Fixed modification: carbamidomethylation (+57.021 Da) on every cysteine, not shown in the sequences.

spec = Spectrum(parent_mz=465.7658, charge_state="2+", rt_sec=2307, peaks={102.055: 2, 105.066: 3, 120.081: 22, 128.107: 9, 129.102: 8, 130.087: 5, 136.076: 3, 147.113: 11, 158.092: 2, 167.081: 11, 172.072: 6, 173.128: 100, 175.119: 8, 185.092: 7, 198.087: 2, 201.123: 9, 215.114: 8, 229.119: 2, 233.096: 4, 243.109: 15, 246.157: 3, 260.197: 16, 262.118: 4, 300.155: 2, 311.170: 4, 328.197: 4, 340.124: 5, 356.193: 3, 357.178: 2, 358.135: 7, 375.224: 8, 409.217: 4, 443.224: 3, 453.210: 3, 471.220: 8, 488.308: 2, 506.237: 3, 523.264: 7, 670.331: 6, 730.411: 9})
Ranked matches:
#1 SIGGGAIDIK, probability 0.99
Modifications: none
Elemental formula: C40H71N11O14
Share of listed intensity explained: 58%
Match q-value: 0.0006
Observed mass: 929.517 Da
Fragment matches: 147.113 -> y1, 260.197 -> y2, 375.224 -> y3, 488.308 -> y4, 730.411 -> y8, 201.123 -> b2, 443.224 -> b6, 129.102 -> y1-H2O, 130.087 -> y1-NH3, 173.128 -> a2, 172.072 -> int(GGG), 229.119 -> int(ID), 243.109 -> int(GGGA), 300.155 -> int(AID), 357.178 -> int(GAID)

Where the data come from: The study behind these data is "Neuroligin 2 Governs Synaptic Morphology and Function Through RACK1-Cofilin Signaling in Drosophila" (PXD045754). The sample was prepared from Drosophila melanogaster. Conditions of this sample: extract: affinity pull-down. Digestion was done with trypsin. Acquisition details: instrument Q Exactive, fragmentation HCD.